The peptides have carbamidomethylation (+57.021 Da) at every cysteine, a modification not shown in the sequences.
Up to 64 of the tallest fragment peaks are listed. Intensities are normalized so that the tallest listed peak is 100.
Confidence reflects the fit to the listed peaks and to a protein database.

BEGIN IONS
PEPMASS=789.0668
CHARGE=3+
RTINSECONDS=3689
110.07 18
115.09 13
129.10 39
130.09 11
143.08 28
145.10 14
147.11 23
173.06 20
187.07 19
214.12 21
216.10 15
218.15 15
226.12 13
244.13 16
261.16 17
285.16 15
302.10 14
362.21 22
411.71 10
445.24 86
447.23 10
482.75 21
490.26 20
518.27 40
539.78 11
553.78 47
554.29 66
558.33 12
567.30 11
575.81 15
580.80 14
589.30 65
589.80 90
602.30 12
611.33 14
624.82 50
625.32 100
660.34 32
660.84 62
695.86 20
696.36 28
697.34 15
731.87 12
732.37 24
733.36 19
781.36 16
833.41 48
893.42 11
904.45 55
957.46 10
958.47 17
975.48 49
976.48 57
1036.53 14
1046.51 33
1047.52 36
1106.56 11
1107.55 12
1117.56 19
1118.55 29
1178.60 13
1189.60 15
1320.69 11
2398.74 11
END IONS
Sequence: DKLAQ[Deamidated]QHAAAAAAAAAATNQQGSAK (50%) or DKLAQQ[Deamidated]HAAAAAAAAAATNQQGSAK (45%)
Organism: Mus musculus
Explained peaks, assuming the first:
mz,ion
110.07,immonium H
115.09,int AA-CO
129.10,y1-H2O
130.09,y1-NH3
143.08,int AA
147.11,y1
214.12,int AAA
216.10,int TN
218.15,y2
226.12,b2-H2O
244.13,b2
285.16,int AAAA
362.21,y4
411.71,b7^2+
447.23,b8^2+
482.75,b9^2+
490.26,y5
518.27,b10^2+
553.78,b11^2+
580.80,b12-NH3^2+
589.30,b12^2+
589.80,b12^2+ isotope
624.82,b13^2+
660.34,b14^2+
695.86,b15^2+
696.36,b15^2+ isotope
732.37,y7
833.41,y8
904.45,y9
958.47,y10-NH3
975.48,y10
976.48,y10 isotope
1046.51,y11
1047.52,y11 isotope
1106.56,b11
1117.56,y12

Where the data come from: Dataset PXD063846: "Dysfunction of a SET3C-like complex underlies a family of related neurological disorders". Sample: Mus musculus. Sample details: strain: Flp-In T-REx 293; material: cells; genotype: TBLR1 knockout; treatment: bait: wild-type TBLR1-mCherry. The peptides come from proteins digested with trypsin. Fragmentation type: HCD.